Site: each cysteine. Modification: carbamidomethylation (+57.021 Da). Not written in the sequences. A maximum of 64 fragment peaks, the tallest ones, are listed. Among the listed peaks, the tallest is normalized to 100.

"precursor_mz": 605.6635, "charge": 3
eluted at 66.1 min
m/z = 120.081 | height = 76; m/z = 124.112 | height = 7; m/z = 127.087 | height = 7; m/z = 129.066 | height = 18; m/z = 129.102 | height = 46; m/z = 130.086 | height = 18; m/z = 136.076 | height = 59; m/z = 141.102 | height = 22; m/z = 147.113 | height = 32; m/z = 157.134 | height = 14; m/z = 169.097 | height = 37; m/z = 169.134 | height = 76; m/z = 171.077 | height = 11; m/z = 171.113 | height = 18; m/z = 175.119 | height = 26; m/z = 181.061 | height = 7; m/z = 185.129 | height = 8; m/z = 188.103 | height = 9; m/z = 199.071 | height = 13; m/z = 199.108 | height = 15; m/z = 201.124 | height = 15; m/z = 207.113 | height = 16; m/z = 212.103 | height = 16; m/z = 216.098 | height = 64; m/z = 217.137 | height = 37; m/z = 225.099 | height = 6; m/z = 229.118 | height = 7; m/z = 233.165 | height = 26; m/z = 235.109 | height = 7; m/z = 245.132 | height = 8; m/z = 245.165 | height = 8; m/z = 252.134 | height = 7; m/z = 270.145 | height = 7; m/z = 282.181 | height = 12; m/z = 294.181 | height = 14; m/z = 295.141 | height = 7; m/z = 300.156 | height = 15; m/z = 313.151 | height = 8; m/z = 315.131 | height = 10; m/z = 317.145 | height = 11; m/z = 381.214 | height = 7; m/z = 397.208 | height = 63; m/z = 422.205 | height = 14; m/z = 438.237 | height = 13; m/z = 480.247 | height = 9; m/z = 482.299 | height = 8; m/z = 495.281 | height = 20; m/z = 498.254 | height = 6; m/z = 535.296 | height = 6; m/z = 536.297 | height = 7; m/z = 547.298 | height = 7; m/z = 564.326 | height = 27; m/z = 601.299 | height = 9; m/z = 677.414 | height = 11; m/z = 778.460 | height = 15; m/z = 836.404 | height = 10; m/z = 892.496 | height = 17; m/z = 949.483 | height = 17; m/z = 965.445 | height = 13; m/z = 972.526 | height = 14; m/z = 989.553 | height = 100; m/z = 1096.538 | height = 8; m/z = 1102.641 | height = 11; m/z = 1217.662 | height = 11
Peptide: TNTPALDIPNTINFKR
Probability correct: 99%
Mods: none
Monoisotopic mass: 1813.9686 Da
Share of listed intensity explained: 46%
Bond coverage: 10 of 15
Protein: Threonine synthase, putative (TDE_2192, Q73KM5)
Position in protein: 306-321
Precursor neutral mass: 1813.969 Da
Order not fixed by the main ion series: T1-N2, P4-L6, N13-K15
Interpreted peaks:
m/z = 120.081 | height = 76 | label = imm(F); m/z = 124.112 | height = 7 | label = unknown; m/z = 127.087 | height = 7 | label = unknown; m/z = 129.066 | height = 18 | label = unknown; m/z = 129.102 | height = 46 | label = unknown; m/z = 130.086 | height = 18 | label = unknown; m/z = 136.076 | height = 59 | label = unknown; m/z = 141.102 | height = 22 | label = unknown; m/z = 147.113 | height = 32 | label = unknown; m/z = 157.134 | height = 14 | label = unknown; m/z = 169.097 | height = 37 | label = unknown; m/z = 169.134 | height = 76 | label = unknown; m/z = 171.077 | height = 11 | label = unknown; m/z = 171.113 | height = 18 | label = unknown; m/z = 175.119 | height = 26 | label = y1; m/z = 181.061 | height = 7 | label = unknown; m/z = 185.129 | height = 8 | label = unknown; m/z = 188.103 | height = 9 | label = a2; m/z = 199.071 | height = 13 | label = b2-NH3; m/z = 199.108 | height = 15 | label = unknown; m/z = 201.124 | height = 15 | label = unknown; m/z = 207.113 | height = 16 | label = unknown; m/z = 212.103 | height = 16 | label = unknown; m/z = 216.098 | height = 64 | label = b2; m/z = 217.137 | height = 37 | label = unknown; m/z = 225.099 | height = 6 | label = unknown; m/z = 229.118 | height = 7 | label = unknown; m/z = 233.165 | height = 26 | label = unknown; m/z = 235.109 | height = 7 | label = unknown; m/z = 245.132 | height = 8 | label = unknown; m/z = 245.165 | height = 8 | label = unknown; m/z = 252.134 | height = 7 | label = int(TPA-H2O); m/z = 270.145 | height = 7 | label = int(TPA); m/z = 282.181 | height = 12 | label = int(PAL); m/z = 294.181 | height = 14 | label = unknown; m/z = 295.141 | height = 7 | label = int(NTP-H2O); m/z = 300.156 | height = 15 | label = int(ALD); m/z = 313.151 | height = 8 | label = int(NTP); m/z = 315.131 | height = 10 | label = unknown; m/z = 317.145 | height = 11 | label = b3; m/z = 381.214 | height = 7 | label = y6-NH3++; m/z = 397.208 | height = 63 | label = int(PALD); m/z = 422.205 | height = 14 | label = unknown; m/z = 438.237 | height = 13 | label = y7-NH3++; m/z = 480.247 | height = 9 | label = unknown; m/z = 482.299 | height = 8 | label = unknown; m/z = 495.281 | height = 20 | label = y8++; m/z = 498.254 | height = 6 | label = unknown; m/z = 535.296 | height = 6 | label = unknown; m/z = 536.297 | height = 7 | label = unknown; m/z = 547.298 | height = 7 | label = y4-NH3; m/z = 564.326 | height = 27 | label = y4; m/z = 601.299 | height = 9 | label = unknown; m/z = 677.414 | height = 11 | label = y5; m/z = 778.460 | height = 15 | label = y6; m/z = 836.404 | height = 10 | label = unknown; m/z = 892.496 | height = 17 | label = y7; m/z = 949.483 | height = 17 | label = unknown; m/z = 965.445 | height = 13 | label = unknown; m/z = 972.526 | height = 14 | label = y8-NH3; m/z = 989.553 | height = 100 | label = y8; m/z = 1096.538 | height = 8 | label = unknown; m/z = 1102.641 | height = 11 | label = y9; m/z = 1217.662 | height = 11 | label = y10

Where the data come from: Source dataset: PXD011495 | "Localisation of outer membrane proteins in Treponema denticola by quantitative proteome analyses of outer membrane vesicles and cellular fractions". Sample species: Treponema denticola ATCC 35405. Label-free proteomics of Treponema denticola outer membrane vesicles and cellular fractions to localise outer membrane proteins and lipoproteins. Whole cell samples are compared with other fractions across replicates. The sample: strain: ATCC 35405. enzyme=trypsin. Spectrometer: Q Exactive.